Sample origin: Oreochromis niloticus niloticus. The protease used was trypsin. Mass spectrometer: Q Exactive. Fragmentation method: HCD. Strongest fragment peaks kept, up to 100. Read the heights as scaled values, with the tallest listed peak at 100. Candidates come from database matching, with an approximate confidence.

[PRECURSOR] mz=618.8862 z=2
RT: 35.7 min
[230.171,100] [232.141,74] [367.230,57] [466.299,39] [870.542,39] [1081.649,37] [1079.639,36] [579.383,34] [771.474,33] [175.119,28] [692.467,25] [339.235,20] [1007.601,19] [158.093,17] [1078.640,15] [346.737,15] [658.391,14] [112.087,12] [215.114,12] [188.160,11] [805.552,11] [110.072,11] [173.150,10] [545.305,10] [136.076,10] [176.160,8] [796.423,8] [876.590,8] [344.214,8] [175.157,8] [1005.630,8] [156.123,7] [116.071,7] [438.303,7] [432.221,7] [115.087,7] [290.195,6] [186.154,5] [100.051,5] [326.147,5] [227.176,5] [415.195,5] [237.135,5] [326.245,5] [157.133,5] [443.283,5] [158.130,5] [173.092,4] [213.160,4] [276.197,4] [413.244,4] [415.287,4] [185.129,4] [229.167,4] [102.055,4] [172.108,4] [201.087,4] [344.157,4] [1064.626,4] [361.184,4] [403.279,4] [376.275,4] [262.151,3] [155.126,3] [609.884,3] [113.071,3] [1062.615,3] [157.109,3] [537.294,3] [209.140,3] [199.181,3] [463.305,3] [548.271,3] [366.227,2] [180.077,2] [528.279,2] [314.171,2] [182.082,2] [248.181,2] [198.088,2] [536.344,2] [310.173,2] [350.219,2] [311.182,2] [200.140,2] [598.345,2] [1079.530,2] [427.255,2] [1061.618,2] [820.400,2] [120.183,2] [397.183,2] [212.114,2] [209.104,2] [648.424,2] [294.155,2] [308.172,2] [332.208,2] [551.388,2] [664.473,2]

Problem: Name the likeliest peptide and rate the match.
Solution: (+229.16)-HVIILAEGR
Confidence: 0.99
Competing matches: n/a

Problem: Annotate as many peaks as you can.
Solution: 175.119: y1+, 232.141: y2+, 361.184: y3+, 432.221: y4+, 545.305: y5+, 658.391: y6+, 771.474: y7+, 870.542: y8+, 367.230: b1+, 466.299: b2+, 579.383: b3+, 692.467: b4+, 346.737: b4++, 805.552: b5+, 403.279: b5++, 876.590: b6+, 1005.630: b7+, 157.109: y1-H2O+, 158.093: y1-NH3+, 215.114: y2-NH3+, 344.157: y3-NH3+, 415.195: y4-NH3+, 528.279: y5-NH3+, 339.235: a1+, 438.303: a2+, 551.388: a3+, 664.473: a4+, 609.884: prec-H2O++, 157.133: internal-LA-CO, 173.092: internal-AE-CO, 185.129: internal-LA, 199.181: internal-II-CO, 201.087: internal-AE, 213.160: internal-VI, 227.176: internal-II, 314.171: internal-LAE, 326.245: internal-VII, 427.255: internal-ILAE, 102.055: E immonium, 110.072: H immonium, 112.087: R-NH3 immonium, 230.171: whole tag

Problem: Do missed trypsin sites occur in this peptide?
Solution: None were missed.